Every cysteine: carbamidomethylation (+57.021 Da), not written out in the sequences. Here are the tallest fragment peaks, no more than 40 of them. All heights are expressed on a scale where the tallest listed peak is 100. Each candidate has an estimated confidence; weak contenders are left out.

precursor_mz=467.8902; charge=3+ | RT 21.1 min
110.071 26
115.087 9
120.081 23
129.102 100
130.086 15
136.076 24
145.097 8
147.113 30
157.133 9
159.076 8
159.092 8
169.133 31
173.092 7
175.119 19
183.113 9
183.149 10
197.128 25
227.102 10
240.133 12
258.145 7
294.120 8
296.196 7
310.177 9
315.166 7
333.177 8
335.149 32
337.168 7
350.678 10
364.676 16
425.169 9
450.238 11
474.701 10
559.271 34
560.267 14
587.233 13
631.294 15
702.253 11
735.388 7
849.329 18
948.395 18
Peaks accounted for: 110.071 (imm. H); 120.081 (imm. F); 175.119 (y(1)); 240.133 (b(2)-H2O); 258.145 (b(2)); 294.120 (y(4)^2+); 296.196 (int(PVV)); 335.149 (y(2)); 425.169 (y(6)^2+); 474.701 (y(7)^2+); 587.233 (y(4)); 702.253 (y(5)); 849.329 (y(6)); 948.395 (y(7))
Peptide call: KEPVVFDHDCR [99%]
Modifications: only the fixed ones
Monoisotopic mass: 1400.6507 Da
Error: -1.4 ppm

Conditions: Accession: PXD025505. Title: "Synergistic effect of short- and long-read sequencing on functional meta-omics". Recorded for this sample: organism: human gut metagenome; material: feces; clinical group: healthy; extract: protein fraction from sequential DNA/RNA/protein extraction, in-gel tryptic digest. Peptides were produced with trypsin as the protease. Note that the instrument was Q Exactive HF.